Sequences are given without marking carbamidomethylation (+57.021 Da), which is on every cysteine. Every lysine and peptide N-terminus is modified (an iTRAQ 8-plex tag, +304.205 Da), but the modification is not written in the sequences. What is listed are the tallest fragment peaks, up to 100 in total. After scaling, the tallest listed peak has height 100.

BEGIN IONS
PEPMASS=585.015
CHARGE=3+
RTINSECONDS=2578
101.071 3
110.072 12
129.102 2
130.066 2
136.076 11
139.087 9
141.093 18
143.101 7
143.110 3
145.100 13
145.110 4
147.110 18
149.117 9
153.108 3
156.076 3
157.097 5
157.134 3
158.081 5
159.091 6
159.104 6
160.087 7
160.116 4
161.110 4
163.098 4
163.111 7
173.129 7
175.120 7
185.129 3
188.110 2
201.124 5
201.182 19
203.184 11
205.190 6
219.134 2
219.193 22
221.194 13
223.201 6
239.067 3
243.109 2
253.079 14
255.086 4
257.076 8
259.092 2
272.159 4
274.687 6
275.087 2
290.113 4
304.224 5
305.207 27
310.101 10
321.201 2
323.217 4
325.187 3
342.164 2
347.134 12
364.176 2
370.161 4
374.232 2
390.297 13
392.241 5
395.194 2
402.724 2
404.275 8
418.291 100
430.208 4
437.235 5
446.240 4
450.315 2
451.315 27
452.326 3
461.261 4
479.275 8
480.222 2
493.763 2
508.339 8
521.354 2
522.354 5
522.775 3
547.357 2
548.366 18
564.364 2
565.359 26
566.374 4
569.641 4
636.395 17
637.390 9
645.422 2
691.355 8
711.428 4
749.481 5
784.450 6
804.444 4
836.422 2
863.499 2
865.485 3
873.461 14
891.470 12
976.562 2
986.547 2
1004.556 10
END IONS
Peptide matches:
  SSPN[+0.9840]LSILAGGK | 0.95
Mods: deamidation on N4 | Intensity explained: 20% | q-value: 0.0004 | Order not fixed by the main ion series: P3-N4
Marked peaks: b1 = 392.24; y1 = 451.32; b2-H2O = 461.26; b2 = 479.28; y2 = 508.34; y3 = 565.36; y4 = 636.40; b4 = 691.36; y5 = 749.48; b5 = 804.44; b6-H2O = 873.46; b6 = 891.47; a7 = 976.56; b7-H2O = 986.55; b7 = 1004.56

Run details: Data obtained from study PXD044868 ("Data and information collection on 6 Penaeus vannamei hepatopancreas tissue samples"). Organism: Penaeus vannamei. Conditions of this sample: material: hepatopancreas; treatment: white spot syndrome virus infection; time: 12 h post infection. Protease: trypsin. Instrument: Q Exactive HF.